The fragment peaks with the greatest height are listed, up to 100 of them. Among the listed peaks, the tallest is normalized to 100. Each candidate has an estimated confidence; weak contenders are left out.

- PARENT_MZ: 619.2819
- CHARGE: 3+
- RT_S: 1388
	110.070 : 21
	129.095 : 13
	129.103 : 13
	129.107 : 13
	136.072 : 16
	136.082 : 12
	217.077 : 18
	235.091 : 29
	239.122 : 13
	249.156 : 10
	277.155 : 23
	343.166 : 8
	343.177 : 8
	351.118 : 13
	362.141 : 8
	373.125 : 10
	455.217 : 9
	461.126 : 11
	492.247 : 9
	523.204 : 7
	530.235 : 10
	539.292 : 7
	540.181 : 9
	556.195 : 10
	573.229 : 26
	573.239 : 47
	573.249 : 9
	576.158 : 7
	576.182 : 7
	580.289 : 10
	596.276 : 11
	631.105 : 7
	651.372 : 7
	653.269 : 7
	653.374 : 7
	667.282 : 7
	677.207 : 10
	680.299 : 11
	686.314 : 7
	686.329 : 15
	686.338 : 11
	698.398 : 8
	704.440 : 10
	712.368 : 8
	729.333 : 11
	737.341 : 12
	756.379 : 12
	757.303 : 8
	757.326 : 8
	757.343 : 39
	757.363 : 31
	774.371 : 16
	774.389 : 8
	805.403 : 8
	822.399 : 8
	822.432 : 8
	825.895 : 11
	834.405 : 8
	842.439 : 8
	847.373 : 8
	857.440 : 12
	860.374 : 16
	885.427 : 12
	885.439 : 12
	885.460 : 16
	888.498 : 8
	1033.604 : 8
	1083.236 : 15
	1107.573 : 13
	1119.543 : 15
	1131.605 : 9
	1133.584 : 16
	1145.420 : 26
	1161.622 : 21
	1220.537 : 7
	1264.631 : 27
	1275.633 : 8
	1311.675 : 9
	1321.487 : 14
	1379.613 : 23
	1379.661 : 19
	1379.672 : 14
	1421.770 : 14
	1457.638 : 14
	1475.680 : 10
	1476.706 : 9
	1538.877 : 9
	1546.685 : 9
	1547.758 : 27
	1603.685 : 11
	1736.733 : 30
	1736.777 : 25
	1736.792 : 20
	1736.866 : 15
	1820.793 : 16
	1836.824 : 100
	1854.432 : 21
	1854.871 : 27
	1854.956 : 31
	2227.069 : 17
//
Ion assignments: 235.091: y2; 573.229: b5; 686.314: b6; 757.343: b7; 885.439: b8; 1161.622: b10; 1264.631: b11; 1379.613: b12; 1736.733: b15; 217.077: y2-18; 677.207: y6-18; 556.195: b5-17; 1475.680: b13-18; 1603.685: b14-18; 860.374: b15-17(2+); 857.440: a8; 1133.584: a10; 1476.706: b13-18 iso1
Proposed peptide: DDRADLAKYICDNQDT - very strong
Modified residues: none
Calculated mass: 1854.8054 Da
Explained intensity: 22%
Bond coverage: 9 of 15
Protein: Albumin (ALB, P02769)
Protein positions: 278-293
Protein's organism: Bos taurus
Neutral mass: 1854.824 Da
Residues whose order the peaks leave open: D1-D5, Y9-I10, N13-Q14

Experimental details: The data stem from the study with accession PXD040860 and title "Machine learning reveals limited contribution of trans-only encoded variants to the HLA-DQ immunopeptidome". The specimen is from Homo sapiens. The sample: run type: fraction series; strain: IHW09063; material: HLA-homozygous B lymphoblastoid cells; medium: RPMI with 15% fetal bovine serum and sodium pyruvate; extract: HLA-DQ-bound peptides (SPVL3 antibody affinity eluate); fraction: RP-HPLC fraction 21. Protease digestion: not performed. Tandem mass spectra were obtained on TripleTOF 5600.